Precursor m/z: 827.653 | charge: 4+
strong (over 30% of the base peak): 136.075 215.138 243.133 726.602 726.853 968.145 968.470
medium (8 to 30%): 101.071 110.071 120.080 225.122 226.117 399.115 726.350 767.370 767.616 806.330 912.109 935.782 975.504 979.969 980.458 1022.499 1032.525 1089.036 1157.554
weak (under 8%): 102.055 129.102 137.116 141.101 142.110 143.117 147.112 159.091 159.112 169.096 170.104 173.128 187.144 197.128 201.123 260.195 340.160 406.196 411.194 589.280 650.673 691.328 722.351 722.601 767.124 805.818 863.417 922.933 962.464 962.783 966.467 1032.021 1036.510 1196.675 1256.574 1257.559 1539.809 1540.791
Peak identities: [(147.112, "y1"), (260.195, "y2"), (187.144, "y3 2+"), (966.467, "y8"), (1032.021, "y19 2+"), (1089.036, "y20 2+"), (726.350, "y20 3+"), (1157.554, "y21 2+"), (912.109, "y24 3+"), (935.782, "y25 3+"), (968.145, "y26 3+"), (1022.499, "y27 3+"), (767.124, "y27 4+"), (243.133, "b2"), (406.196, "b3"), (980.458, "b17 2+"), (129.102, "y1-H2O"), (225.122, "b2-H2O"), (102.055, "a1"), (215.138, "a2"), (141.101, "PA-CO internal"), (169.096, "PA internal"), (589.280, "PAFC(+57.02)I internal"), (110.071, "H immonium"), (120.080, "F immonium"), (136.075, "Y immonium"), (767.370, "y27 4+ 13C"), (767.616, "y27 4+ 13C2"), (1032.525, "y19 2+ 13C")]
Matches:
1) ELYPAFC(+57.02)IHNGGSDLERLPTASTC(+57.02)MNLLK - highly likely, 90%
Formula: C143H227N39O45S3
Share of listed intensity explained: 53%
Precursor neutral mass: 3306.583 Da

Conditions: Sampled organism(s): Homo sapiens. Conditions of this sample: extract: whole proteome; method: triplex SILAC (light/medium/heavy), basic reversed-phase fractionation, Q Exactive; silac mix: light lenalidomide 1 uM, medium lenalidomide 10 uM, heavy DMSO; fraction: 20. enzyme=trypsin. The spectra were recorded with HCD fragmentation.